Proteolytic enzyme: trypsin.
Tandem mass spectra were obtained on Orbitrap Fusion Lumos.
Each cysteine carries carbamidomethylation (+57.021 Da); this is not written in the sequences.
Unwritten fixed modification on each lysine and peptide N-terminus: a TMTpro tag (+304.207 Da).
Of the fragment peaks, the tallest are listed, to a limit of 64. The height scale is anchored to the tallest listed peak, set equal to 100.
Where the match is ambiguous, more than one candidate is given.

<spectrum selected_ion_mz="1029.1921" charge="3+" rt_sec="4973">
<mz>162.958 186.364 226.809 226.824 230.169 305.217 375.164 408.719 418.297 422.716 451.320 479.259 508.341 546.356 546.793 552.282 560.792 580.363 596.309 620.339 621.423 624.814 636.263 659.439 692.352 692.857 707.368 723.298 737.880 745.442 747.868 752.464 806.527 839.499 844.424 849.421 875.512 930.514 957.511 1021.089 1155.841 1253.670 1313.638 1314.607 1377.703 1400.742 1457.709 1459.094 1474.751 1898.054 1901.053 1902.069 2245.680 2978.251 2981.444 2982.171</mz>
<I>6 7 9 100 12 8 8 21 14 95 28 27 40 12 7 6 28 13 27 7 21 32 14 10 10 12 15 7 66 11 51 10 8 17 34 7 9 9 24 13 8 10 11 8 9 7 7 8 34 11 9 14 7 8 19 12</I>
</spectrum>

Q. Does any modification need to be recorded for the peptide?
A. Nope.

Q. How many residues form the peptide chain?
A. A total of 21 residues.

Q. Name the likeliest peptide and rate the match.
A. WESHIYAGYTVPPYYDSMIGK, probability 0.99

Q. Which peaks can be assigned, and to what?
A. [(422.716, "b4 2+"), (451.320, "y1"), (479.259, "b5 2+"), (508.341, "y2"), (560.792, "b6 2+"), (596.309, "b7 2+"), (620.339, "b2"), (621.423, "y3"), (624.814, "b8 2+"), (636.263, "int PPYYD"), (707.368, "b3"), (723.298, "int PPYYDS"), (737.880, "y10 2+"), (747.868, "b10-H2O 2+"), (752.464, "y4"), (839.499, "y5"), (844.424, "b4"), (957.511, "b5"), (1377.703, "y9"), (1474.751, "y10")]

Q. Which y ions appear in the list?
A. y1, y2, y3, y4, y5, y9 and y10.

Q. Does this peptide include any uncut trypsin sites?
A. No, none.

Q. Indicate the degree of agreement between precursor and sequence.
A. theoretical_mz=1029.1924; error=-0.2 ppm.